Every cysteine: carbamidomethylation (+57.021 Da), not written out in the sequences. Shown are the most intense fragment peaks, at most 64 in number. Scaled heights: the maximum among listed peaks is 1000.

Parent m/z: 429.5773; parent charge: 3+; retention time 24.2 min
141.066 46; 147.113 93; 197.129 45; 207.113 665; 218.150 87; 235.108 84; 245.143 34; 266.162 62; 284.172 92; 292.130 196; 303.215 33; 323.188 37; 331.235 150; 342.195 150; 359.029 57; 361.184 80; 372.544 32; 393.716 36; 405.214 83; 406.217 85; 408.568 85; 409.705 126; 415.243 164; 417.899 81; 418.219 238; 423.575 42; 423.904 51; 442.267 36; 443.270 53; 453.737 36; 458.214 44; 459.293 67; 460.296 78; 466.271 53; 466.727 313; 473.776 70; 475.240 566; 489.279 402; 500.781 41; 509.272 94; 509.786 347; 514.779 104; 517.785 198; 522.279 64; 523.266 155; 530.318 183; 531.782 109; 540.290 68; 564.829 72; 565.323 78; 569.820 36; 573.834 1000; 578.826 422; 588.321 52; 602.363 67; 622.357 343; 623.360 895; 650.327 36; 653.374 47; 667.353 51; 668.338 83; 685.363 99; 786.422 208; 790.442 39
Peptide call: [Carbamyl]-SPLRTSINSLR - 0.25
Measured neutral mass: 1285.710 Da
Ions assigned: y4 489.279; y4^2+ 245.143; y5 602.363; y7 790.442; y8^2+ 473.776; y9^2+ 530.318; b6 685.363; b6-H2O 667.353; b6-NH3 668.338; p-H2O^3+ 423.575; p-NH3^3+ 423.904

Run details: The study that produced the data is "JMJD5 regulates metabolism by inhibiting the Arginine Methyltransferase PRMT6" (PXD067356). Species in the dataset: Homo sapiens and Mus musculus. The study asks how the dioxygenase JMJD5 acts on its targets and identifies arginine hydroxylation of ISY1, which then inhibits PRMT6. These runs analyse ISY1 in the presence of wild-type or catalytically dead JMJD5, in triplicate, presumably to detect the JMJD5-dependent hydroxylation. Sample conditions: genotype: JMJD5 catalytically dead mutant. The protease here was trypsin. Spectra from Orbitrap Fusion Lumos, fragmentation method HCD.